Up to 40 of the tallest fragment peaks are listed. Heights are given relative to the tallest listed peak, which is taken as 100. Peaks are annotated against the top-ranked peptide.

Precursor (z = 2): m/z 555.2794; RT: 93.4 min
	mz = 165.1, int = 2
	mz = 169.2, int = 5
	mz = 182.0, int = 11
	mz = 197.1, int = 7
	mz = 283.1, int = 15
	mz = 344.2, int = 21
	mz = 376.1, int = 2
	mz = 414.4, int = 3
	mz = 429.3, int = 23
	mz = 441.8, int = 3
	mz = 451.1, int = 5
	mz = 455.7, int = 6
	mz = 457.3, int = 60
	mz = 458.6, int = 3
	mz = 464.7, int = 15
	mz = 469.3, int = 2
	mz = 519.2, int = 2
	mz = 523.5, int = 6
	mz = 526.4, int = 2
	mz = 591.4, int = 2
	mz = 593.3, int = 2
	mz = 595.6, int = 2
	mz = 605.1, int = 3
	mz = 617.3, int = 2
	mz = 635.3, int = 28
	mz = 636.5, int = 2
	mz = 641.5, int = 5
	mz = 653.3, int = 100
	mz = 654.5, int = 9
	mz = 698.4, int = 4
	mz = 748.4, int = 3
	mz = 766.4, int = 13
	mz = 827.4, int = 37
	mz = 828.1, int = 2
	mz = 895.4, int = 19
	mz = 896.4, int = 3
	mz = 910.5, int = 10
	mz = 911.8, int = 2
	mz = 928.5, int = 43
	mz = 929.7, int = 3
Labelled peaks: 182.0 (y(1) +Y) | 283.1 (y(2) +T) | 469.3 (y(4) +GE) | 653.3 (y(6) +PS) | 766.4 (y(7) +L) | 197.1 (b(2) +PV) | 344.2 (b(3) +F) | 457.3 (b(4) +L) | 641.5 (b(6) +PS) | 698.4 (b(7) +G) | 827.4 (b(8) +E) | 928.5 (b(9) +T) | 165.1 (y(1)-NH3) | 451.1 (y(4)-H2O) | 635.3 (y(6)-H2O) | 748.4 (y(7)-H2O) | 895.4 (y(8)-H2O) | 910.5 (b(9)-H2O) | 169.2 (a(2)) | 429.3 (a(4)) | 526.4 (a(5)) | 636.5 (y(6)-H2O isotope) | 896.4 (y(8)-H2O isotope)
First choice: PVFLPSGETY
Estimated probability: 0.99
Monoisotopic mass: 1108.5441 Da; Matched intensity: 86%; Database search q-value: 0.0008; From protein: Phospho-2-dehydro-3-deoxyheptonate aldolase, tyrosine-inhibited (aro4, Q9UT09)

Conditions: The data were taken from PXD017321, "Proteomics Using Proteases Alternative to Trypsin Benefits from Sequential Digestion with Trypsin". Species of origin: Schizosaccharomyces pombe OY26. Sample details: strain: oy26; material: whole cell lysate; extract: in-gel digest with AspN. For digestion, Asp-N was used. The instrument in this experiment was LTQ Orbitrap Elite; ions were fragmented by CID. Fragments were measured at unit resolution, so match them within 0.5 m/z.